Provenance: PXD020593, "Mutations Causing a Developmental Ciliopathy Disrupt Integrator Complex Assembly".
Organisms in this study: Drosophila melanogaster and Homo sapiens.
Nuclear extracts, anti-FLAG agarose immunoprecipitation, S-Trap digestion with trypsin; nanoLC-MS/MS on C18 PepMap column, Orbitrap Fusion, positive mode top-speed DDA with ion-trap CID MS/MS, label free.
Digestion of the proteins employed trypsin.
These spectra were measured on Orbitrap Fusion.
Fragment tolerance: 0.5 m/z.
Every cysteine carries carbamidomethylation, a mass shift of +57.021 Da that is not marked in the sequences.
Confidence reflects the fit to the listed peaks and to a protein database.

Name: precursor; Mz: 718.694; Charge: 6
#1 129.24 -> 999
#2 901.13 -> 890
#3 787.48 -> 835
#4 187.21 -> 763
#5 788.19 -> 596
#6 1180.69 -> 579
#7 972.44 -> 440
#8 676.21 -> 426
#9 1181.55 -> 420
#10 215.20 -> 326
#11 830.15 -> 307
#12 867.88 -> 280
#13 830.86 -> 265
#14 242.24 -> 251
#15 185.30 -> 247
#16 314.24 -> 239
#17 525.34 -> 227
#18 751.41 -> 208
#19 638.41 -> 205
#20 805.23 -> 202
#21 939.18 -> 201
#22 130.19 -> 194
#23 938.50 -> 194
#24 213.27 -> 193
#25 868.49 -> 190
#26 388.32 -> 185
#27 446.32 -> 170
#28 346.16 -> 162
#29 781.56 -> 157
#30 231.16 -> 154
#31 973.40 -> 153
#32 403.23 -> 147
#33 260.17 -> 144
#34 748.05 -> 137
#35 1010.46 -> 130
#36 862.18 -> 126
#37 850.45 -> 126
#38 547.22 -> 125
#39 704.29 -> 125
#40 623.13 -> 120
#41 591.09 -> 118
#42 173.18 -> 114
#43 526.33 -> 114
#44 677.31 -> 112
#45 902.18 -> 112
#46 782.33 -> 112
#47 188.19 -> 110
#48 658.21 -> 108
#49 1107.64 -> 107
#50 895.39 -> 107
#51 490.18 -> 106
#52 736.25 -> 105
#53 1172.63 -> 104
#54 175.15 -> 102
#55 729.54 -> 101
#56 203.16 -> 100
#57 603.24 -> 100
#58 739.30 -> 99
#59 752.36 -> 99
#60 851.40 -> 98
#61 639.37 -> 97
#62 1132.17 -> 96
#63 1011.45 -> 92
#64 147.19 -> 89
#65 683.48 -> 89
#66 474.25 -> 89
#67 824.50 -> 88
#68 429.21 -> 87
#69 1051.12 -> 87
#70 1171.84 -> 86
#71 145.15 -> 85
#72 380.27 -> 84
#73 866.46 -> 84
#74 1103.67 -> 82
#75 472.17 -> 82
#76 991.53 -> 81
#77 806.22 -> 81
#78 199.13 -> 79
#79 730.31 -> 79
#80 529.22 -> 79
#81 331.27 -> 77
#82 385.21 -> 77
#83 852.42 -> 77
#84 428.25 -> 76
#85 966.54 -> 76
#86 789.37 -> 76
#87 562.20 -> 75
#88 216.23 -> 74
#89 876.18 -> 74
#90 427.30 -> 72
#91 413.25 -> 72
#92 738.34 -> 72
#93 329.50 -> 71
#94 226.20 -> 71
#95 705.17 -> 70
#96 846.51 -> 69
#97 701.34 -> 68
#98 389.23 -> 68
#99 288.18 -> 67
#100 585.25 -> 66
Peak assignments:
147.19 y1 +K
260.17 y2 +L
331.27 y3 +A
388.32 y4 +G
525.34 y5 +H
638.41 y6 +L
751.41 y7 +L
850.45 y8 +V
1010.46 y9 +C
562.20 y10²⁺ +L
1103.67 y19²⁺
1132.17 y20²⁺ +G
1180.69 y21²⁺ +P
787.48 y21³⁺
830.15 y22³⁺ +K
901.13 y24³⁺ +VL
972.44 y26³⁺ +TI
547.22 b5
676.21 b6 +E
805.23 b7 +E
403.23 b7²⁺
428.25 b4-H2O
529.22 b5-H2O
658.21 b6-H2O
788.19 b7-NH3
748.05 y13²⁺ or b14²⁺
389.23 y4 13C
639.37 y6 13C
677.31 b6 13C
752.36 y7 13C
789.37 b7-NH3 13C
806.22 b7 13C
1011.45 y9 13C
Peptide candidates:
  DSKDTEESGDDDVTIVLKPGPQTEQQKENLCVLLHGALK, probability 99%
PTMs: only the fixed ones; Chemical formula: C182H300N50O68S; Calculated monoisotopic mass: 4306.1275 Da; Intensity explained: 42%; Backbone bonds with an ion: 19 of 38; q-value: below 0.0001; Source protein: Integrator complex subunit 14 (IntS14, Q9VPY0); Protein positions: 350-388; Order not shown by the fragments: D1-T5, S8-V13, T14-I15, V16-L17, P21-N29